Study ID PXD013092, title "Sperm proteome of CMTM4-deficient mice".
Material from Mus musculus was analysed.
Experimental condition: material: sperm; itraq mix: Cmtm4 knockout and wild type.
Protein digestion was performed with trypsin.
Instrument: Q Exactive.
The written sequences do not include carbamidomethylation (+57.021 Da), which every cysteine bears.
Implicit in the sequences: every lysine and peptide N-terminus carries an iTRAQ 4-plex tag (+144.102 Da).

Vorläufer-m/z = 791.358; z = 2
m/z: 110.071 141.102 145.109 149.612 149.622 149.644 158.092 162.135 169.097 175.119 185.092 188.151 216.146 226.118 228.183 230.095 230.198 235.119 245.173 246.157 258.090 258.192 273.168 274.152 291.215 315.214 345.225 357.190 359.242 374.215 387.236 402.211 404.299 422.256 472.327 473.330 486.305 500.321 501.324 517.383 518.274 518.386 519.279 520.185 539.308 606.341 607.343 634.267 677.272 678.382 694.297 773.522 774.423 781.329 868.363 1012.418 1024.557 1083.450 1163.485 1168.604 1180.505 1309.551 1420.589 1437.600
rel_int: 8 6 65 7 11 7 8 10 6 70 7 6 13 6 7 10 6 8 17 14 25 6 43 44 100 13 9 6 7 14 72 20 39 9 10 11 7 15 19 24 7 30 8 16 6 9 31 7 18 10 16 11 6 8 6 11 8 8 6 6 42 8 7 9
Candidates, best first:
- QEPAGSSSPCFDR	0.99
Formula: C62[13C]3H100N19[15N]O24S
Monoisotopic mass: 1580.7011 Da
Backbone bonds with an ion: 8 of 12
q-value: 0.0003
Protein match: Sperm head and tail associated protein (Nsun4, C4P6S0)
Protein positions: 132-144
Taxon: Mus musculus
Stretches of unproven order: G5-S6, P9-D12
Fragment assignments: [(175.119, "y1"), (145.109, "intact tag"), (273.168, "b1"), (1180.505, "y11"), (402.211, "b2"), (677.272, "y5-NH3"), (245.173, "a1"), (694.297, "y5"), (520.185, "int. PCFD"), (374.215, "a2"), (1012.418, "y9"), (781.329, "y6"), (158.092, "y1-NH3"), (1083.450, "y10"), (1309.551, "y12"), (226.118, "int. PAG"), (1163.485, "y11-NH3"), (868.363, "y7")]